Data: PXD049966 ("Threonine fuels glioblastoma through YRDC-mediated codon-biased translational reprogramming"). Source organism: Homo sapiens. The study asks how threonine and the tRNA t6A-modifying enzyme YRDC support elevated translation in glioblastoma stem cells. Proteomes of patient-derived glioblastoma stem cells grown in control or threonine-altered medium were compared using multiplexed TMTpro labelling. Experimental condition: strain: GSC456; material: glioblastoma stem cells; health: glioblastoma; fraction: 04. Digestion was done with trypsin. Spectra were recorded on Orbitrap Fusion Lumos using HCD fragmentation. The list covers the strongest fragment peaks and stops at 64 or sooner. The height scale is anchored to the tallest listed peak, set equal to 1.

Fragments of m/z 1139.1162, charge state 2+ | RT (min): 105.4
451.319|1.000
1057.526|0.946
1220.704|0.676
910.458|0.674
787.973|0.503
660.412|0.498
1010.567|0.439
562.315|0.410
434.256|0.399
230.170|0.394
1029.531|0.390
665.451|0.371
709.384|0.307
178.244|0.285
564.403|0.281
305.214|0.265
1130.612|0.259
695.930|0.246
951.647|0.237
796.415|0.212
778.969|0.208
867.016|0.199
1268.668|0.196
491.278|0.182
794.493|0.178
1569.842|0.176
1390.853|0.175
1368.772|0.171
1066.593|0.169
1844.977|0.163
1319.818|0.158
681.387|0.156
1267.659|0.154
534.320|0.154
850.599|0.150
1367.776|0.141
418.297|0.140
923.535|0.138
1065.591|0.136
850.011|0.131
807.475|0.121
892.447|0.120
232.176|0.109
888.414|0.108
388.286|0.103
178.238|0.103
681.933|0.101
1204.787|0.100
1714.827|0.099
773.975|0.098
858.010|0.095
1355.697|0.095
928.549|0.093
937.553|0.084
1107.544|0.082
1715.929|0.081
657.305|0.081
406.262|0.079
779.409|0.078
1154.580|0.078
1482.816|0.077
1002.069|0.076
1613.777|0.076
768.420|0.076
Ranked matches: {"(tmtpro)-EGAFSNFPISEETIK(tmtpro)": 0.99}
Modifications: a TMTpro tag on the N-terminus and a TMTpro tag on K15
Chemical formula: C91[13C]14H163N19[15N]4O32
Mass error: -0.3 ppm
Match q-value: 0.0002
Order not shown by the fragments: none
Peak assignments: 451.319: y1; 564.403: y2; 665.451: y3; 794.493: y4; 923.535: y5; 1010.567: y6; 1220.704: y8; 1367.776: y9; 1715.929: y12; 434.256: b1; 491.278: b2; 562.315: b3; 709.384: b4; 796.415: b5; 910.458: b6; 1057.526: b7; 1154.580: b8; 1267.659: b9; 892.447: b6-H2O; 406.262: a1; 534.320: a3; 681.387: a4; 768.420: a5; 1029.531: a7; 1130.612: precursor-NH3(2+); 657.305: int(PISEET); 305.214: tag ion; 1268.668: b9 M+1; 1368.772: y9 M+1